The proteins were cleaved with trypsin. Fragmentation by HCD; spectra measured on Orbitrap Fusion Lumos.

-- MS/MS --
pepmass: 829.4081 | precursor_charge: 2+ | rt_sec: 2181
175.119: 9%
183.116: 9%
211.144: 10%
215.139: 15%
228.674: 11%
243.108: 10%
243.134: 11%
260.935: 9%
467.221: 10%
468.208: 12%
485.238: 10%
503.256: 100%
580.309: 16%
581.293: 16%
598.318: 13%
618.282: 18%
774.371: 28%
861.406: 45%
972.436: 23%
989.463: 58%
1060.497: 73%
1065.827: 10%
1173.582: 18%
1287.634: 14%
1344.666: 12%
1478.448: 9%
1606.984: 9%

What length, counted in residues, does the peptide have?
Length: 17 residues.

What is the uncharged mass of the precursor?
Subtract 1.00728 from the m/z and multiply the result by 2: 1656.802 Da.

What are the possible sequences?
ELAGNLAQSGVDPSSGR (prob. 0.99)

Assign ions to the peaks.
- 175.12: y1
- 215.14: a2
- 243.11: internal-AGN
- 243.13: b2
- 467.22: b5-H2O
- 468.21: b5-NH3
- 485.24: b5
- 503.26: y5
- 580.31: b6-H2O
- 581.29: b6-NH3
- 598.32: b6
- 618.28: y6
- 774.37: y8
- 861.41: y9
- 972.44: y10-NH3
- 989.46: y10
- 1060.50: y11
- 1173.58: y12
- 1287.63: y13

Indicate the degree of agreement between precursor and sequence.
Error in ppm: -3.1 (calculated m/z 829.4106).

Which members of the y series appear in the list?
y1, y5, y6, y8, y9, y10, y11, y12 and y13.

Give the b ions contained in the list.
b2, b5 and b6.